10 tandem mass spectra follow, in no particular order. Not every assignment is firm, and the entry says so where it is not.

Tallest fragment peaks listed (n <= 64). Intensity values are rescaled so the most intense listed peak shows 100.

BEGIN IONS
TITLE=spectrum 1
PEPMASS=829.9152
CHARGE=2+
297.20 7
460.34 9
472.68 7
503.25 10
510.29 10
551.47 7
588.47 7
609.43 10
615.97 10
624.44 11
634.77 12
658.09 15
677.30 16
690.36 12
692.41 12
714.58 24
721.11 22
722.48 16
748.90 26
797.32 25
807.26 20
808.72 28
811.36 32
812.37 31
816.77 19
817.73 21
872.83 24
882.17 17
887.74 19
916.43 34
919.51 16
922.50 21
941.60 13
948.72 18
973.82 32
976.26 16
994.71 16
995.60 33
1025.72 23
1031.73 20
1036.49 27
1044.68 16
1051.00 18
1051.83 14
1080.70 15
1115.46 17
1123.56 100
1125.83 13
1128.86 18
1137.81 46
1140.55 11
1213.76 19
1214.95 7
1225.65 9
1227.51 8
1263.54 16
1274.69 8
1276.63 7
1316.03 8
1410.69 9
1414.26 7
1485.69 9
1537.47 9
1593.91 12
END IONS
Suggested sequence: unassigned

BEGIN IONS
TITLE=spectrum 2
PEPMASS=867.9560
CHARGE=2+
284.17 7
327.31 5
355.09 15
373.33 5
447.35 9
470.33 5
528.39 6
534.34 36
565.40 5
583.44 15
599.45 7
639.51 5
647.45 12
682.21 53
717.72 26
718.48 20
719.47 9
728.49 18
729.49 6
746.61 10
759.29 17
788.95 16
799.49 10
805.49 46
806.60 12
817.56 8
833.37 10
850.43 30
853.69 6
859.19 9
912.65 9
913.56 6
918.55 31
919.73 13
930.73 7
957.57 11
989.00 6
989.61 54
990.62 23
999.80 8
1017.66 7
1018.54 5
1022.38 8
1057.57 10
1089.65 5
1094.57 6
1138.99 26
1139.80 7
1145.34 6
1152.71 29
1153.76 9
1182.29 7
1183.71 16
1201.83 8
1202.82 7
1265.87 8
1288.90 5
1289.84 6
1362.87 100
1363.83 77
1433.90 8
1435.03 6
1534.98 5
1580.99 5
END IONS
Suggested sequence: AETAPLYALSAISYEK(+8) - 0.99
Formula: C73[13C]6H123N15[15N]2O26; Calculated monoisotopic mass: 1733.8967 Da; Precursor mass error: +0.4 ppm; Bond coverage: 13 of 15; Taxon: Staphylococcus aureus
Peaks accounted for: [(373.33, "b(4)"), (447.35, "y(3)"), (470.33, "b(5)"), (534.34, "y(4)"), (565.40, "b(6)-H2O"), (583.44, "b(6)"), (647.45, "y(5)"), (682.21, "y(12)++"), (717.72, "y(13)++"), (718.48, "y(6) or a(7)"), (728.49, "b(7)-H2O"), (729.49, "b(7)-H2O isotope"), (746.61, "b(7)"), (799.49, "b(8)-H2O"), (805.49, "y(7)"), (806.60, "y(7) isotope"), (817.56, "b(8)"), (859.19, "prec-H2O++"), (912.65, "b(9)-H2O"), (913.56, "b(9)-H2O isotope"), (918.55, "y(8)"), (919.73, "y(8) isotope"), (930.73, "b(9)"), (989.61, "y(9)"), (990.62, "y(9) isotope"), (1017.66, "b(10)"), (1018.54, "b(10) isotope"), (1152.71, "y(10)"), (1153.76, "y(10) isotope"), (1183.71, "b(12)-H2O"), (1201.83, "b(12)"), (1202.82, "b(12) isotope"), (1265.87, "y(11)"), (1288.90, "b(13)"), (1362.87, "y(12)"), (1363.83, "y(12) isotope"), (1534.98, "y(14)"), (1580.99, "b(15)")]

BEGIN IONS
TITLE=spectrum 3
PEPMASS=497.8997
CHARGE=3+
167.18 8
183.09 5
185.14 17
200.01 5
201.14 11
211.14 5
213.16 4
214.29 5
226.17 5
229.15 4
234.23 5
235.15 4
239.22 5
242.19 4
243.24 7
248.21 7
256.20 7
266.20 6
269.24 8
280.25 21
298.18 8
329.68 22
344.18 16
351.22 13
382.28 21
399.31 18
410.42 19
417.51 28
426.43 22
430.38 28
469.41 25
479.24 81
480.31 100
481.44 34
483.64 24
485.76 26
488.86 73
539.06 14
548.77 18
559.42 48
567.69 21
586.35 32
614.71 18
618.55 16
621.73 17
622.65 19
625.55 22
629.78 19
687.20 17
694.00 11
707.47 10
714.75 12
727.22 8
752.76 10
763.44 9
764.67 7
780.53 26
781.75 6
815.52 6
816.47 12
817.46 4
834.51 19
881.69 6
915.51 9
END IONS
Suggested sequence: ELPMEYAVEMNR(+10) - 0.99
Formula: C57[13C]6H100N12[15N]4O21S2; Calculated monoisotopic mass: 1490.6773 Da; Precursor mass error: -0.0 ppm; Bond coverage: 6 of 11; Taxon: Staphylococcus aureus
Peaks accounted for: [(167.18, "y(1)-H2O"), (185.14, "y(1)"), (243.24, "b(2)"), (280.25, "y(4)++"), (382.28, "b(6)++"), (430.38, "y(3)"), (559.42, "y(4)"), (625.55, "y(10)++"), (763.44, "b(6)"), (816.47, "b(7)-H2O"), (817.46, "b(7)-H2O isotope"), (834.51, "b(7)"), (915.51, "b(8)-H2O")]

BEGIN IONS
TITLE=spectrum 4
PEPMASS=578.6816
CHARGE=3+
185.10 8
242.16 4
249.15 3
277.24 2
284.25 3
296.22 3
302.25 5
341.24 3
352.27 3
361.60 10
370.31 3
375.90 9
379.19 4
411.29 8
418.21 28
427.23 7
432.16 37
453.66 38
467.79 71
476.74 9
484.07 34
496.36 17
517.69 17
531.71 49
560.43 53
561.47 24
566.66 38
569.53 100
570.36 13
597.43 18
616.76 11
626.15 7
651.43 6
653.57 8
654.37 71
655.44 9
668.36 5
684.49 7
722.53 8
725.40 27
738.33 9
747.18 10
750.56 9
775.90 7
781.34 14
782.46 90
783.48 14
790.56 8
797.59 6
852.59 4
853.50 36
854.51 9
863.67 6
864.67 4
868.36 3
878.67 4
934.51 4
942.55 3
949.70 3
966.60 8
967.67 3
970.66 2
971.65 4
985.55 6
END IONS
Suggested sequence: EAK(+8)K(+8)PVVLAGAGINQSK(+8) - 0.99
Formula: C57[13C]18H132N16[15N]6O23; Calculated monoisotopic mass: 1733.0262 Da; Precursor mass error: -1.8 ppm; Bond coverage: 9 of 16; Taxon: Staphylococcus aureus
Peaks accounted for: [(242.16, "y(2)"), (352.27, "y(3)-H2O"), (370.31, "y(3)"), (427.23, "y(9)++"), (467.79, "b(9)-H2O++"), (476.74, "b(9)++"), (484.07, "y(10)++"), (496.36, "b(10)-H2O++"), (560.43, "b(12)-H2O++"), (569.53, "b(12)++"), (597.43, "y(5)"), (651.43, "b(6)-H2O"), (654.37, "y(6)"), (655.44, "y(6) isotope"), (725.40, "y(7)"), (747.18, "b(15)++"), (750.56, "b(7)-H2O"), (782.46, "y(8)"), (783.48, "y(8) isotope"), (790.56, "b(16)++"), (853.50, "y(9)"), (854.51, "y(9) isotope"), (863.67, "b(8)-H2O"), (864.67, "b(8)-H2O isotope"), (966.60, "y(10)"), (967.67, "y(10) isotope")]

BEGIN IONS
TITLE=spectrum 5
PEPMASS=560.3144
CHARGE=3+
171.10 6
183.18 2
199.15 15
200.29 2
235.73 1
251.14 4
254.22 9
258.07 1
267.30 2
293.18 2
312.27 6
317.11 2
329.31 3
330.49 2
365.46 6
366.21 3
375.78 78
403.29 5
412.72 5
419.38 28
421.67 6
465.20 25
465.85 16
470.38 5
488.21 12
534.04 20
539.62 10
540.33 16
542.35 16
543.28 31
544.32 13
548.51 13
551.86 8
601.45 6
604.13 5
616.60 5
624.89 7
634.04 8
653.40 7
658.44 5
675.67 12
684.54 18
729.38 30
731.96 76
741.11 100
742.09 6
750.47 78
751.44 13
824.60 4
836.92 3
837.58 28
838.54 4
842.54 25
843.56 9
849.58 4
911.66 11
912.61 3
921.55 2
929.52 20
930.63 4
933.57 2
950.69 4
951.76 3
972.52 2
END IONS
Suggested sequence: VVITGMGALSPIGNDVK(+8) - 0.99
Formula: C67[13C]6H127N17[15N]2O23S; Calculated monoisotopic mass: 1677.9215 Da; Precursor mass error: -0.1 ppm; Bond coverage: 12 of 16; Taxon: Staphylococcus aureus
Peaks accounted for: [(171.10, "a(2)"), (199.15, "b(2)"), (254.22, "y(2)"), (312.27, "b(3)"), (365.46, "b(8)++"), (375.78, "y(7)++"), (419.38, "y(8)++"), (465.20, "b(10)++ or y(4)-H2O"), (470.38, "b(5)"), (540.33, "y(5)"), (601.45, "b(6)"), (624.89, "y(13)-H2O++"), (634.04, "y(13)++"), (653.40, "y(6)"), (658.44, "b(7)"), (684.54, "y(14)++"), (729.38, "b(8)"), (731.96, "y(15)-H2O++"), (741.11, "y(15)++"), (750.47, "y(7)"), (751.44, "y(7) isotope"), (824.60, "b(9)-H2O"), (837.58, "y(8)"), (838.54, "y(8) isotope"), (842.54, "b(9)"), (843.56, "b(9) isotope"), (929.52, "b(10)"), (930.63, "b(10) isotope"), (950.69, "y(9)"), (951.76, "y(9) isotope")]

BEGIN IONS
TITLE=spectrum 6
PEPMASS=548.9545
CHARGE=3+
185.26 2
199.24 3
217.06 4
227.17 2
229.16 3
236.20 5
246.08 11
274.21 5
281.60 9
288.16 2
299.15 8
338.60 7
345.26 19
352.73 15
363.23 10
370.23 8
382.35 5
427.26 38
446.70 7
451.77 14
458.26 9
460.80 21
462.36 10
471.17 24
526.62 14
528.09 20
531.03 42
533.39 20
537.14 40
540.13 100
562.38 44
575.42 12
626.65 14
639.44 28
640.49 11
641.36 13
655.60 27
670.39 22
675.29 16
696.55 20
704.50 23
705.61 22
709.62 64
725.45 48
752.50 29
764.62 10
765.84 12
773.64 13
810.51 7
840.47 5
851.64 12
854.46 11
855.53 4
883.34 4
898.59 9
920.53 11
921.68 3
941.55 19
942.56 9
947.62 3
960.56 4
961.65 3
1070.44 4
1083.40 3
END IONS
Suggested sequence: VK(+8)EPLESEYPYFK(+8) - 0.99
Formula: C66[13C]12H113N11[15N]4O23; Calculated monoisotopic mass: 1643.8418 Da; Precursor mass error: -0.1 ppm; Bond coverage: 8 of 12; Taxon: Staphylococcus aureus
Peaks accounted for: [(236.20, "b(2)"), (288.16, "b(5)++"), (352.73, "b(6)++"), (363.23, "y(5)++"), (451.77, "b(8)-H2O++"), (460.80, "b(8)++"), (462.36, "b(4)"), (471.17, "y(7)++"), (533.39, "b(9)-H2O++"), (562.38, "y(4)"), (575.42, "b(5)"), (696.55, "y(11)-H2O++"), (704.50, "b(6)"), (725.45, "y(5)"), (764.62, "y(12)-H2O++"), (773.64, "y(12)++"), (854.46, "y(6)"), (855.53, "y(6) isotope"), (920.53, "b(8)"), (921.68, "b(8) isotope"), (941.55, "y(7)"), (942.56, "y(7) isotope"), (1070.44, "y(8)")]

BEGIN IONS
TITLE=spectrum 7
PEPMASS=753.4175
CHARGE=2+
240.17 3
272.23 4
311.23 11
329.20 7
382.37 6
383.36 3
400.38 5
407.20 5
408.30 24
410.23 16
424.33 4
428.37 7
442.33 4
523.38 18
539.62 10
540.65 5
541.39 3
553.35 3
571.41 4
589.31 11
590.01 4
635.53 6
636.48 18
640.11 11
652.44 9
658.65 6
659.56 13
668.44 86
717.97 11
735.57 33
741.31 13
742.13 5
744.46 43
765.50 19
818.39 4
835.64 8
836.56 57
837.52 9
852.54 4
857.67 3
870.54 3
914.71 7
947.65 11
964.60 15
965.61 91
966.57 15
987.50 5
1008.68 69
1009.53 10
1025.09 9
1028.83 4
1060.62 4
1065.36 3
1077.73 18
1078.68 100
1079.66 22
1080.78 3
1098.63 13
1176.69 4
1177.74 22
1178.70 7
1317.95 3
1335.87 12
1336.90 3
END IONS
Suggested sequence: AVGTVIEAELDK(+8)SR(+10) - 0.99
Formula: C51[13C]12H110N12[15N]6O23; Calculated monoisotopic mass: 1504.8216 Da; Precursor mass error: -0.8 ppm; Bond coverage: 11 of 13; Taxon: Staphylococcus aureus
Peaks accounted for: [(272.23, "y(2)"), (311.23, "b(4)-H2O"), (329.20, "b(4)"), (400.38, "a(5)"), (408.30, "y(3)"), (410.23, "b(5)-H2O"), (428.37, "b(5)"), (523.38, "y(4) or b(6)-H2O"), (541.39, "b(6)"), (589.31, "y(10)++"), (636.48, "y(5)"), (640.11, "y(11)++"), (652.44, "b(7)-H2O"), (659.56, "y(12)-H2O++"), (668.44, "y(12)++"), (717.97, "y(13)++"), (744.46, "prec-H2O++"), (765.50, "y(6)"), (836.56, "y(7)"), (837.52, "y(7) isotope"), (852.54, "b(9)-H2O"), (870.54, "b(9)"), (947.65, "y(8)-H2O"), (965.61, "y(8)"), (966.57, "y(8) isotope"), (1060.62, "y(9)-H2O"), (1078.68, "y(9)"), (1079.66, "y(9) isotope"), (1098.63, "b(11)"), (1177.74, "y(10)"), (1178.70, "y(10) isotope"), (1335.87, "y(12)"), (1336.90, "y(12) isotope")]

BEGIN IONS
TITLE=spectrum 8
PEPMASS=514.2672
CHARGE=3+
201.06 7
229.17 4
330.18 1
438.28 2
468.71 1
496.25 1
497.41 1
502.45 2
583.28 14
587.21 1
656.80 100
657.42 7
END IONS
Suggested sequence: DLFEAIEK(+8)GDYPK(+8) - 0.85; alternatively none of these - 0.15
Formula: C58[13C]12H105N11[15N]4O23; Calculated monoisotopic mass: 1539.7792 Da; Precursor mass error: +0.4 ppm; Bond coverage: 2 of 12
Peaks accounted for: [(201.06, "a(2)"), (229.17, "b(2)"), (583.28, "y(10)++"), (656.80, "y(11)++")]

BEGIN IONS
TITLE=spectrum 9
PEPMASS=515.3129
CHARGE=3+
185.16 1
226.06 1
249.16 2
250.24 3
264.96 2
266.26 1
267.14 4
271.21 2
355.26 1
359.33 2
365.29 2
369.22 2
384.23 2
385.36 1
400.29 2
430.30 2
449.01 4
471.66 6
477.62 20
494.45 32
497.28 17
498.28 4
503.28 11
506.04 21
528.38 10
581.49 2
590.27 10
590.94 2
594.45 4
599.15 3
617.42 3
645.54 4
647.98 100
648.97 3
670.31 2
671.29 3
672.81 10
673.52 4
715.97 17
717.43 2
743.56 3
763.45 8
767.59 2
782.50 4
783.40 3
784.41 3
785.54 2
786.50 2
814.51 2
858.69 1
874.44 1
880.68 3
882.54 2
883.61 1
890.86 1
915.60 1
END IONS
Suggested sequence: IK(+8)DGTMILK(+8)PVFR(+10) - 0.99
Formula: C52[13C]18H120N10[15N]8O17S; Calculated monoisotopic mass: 1542.9166 Da; Precursor mass error: +0.2 ppm; Bond coverage: 6 of 12; Taxon: Staphylococcus aureus
Peaks accounted for: [(250.24, "b(2)"), (384.23, "b(7)++"), (477.62, "y(12)+++"), (528.38, "y(4)"), (590.27, "y(10)++"), (647.98, "y(11)++"), (715.97, "y(12)++"), (767.59, "b(7)"), (880.68, "b(8)")]

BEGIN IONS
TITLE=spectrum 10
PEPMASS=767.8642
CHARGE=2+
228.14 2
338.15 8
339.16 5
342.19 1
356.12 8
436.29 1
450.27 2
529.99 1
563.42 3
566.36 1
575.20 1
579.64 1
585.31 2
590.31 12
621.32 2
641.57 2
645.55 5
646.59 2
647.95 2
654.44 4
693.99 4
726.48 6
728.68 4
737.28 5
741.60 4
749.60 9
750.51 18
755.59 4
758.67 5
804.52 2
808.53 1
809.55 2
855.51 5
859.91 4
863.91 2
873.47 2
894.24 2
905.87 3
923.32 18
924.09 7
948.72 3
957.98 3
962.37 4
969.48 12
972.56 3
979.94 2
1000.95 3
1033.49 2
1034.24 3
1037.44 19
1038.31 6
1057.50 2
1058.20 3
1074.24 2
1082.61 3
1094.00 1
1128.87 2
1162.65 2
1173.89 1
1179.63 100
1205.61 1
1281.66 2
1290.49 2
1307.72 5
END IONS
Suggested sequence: (+26)-NSQPLNEYIDGMK - 0.85; alternatively none of these - 0.15
Calculated monoisotopic mass: 1533.7133 Da; Precursor mass error: +0.3 ppm; Bond coverage: 8 of 12
Peaks accounted for: [(228.14, "b(2)"), (338.15, "b(3)-H2O"), (356.12, "b(3)"), (436.29, "b(4)-NH3"), (450.27, "y(4)"), (563.42, "y(5)"), (566.36, "b(5)"), (590.31, "y(10)++"), (654.44, "y(11)++"), (726.48, "y(6)"), (809.55, "b(7)"), (855.51, "y(7)"), (969.48, "y(8)"), (972.56, "b(8)"), (1082.61, "y(9)"), (1179.63, "y(10)"), (1307.72, "y(11)")]

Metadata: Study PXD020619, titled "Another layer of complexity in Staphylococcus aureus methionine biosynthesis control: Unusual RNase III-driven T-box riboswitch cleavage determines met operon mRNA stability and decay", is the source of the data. The specimen is from Staphylococcus aureus subsp. aureus str. Newman. Digestion protease: trypsin. Fragment masses are of low resolution, good to about 0.5 m/z.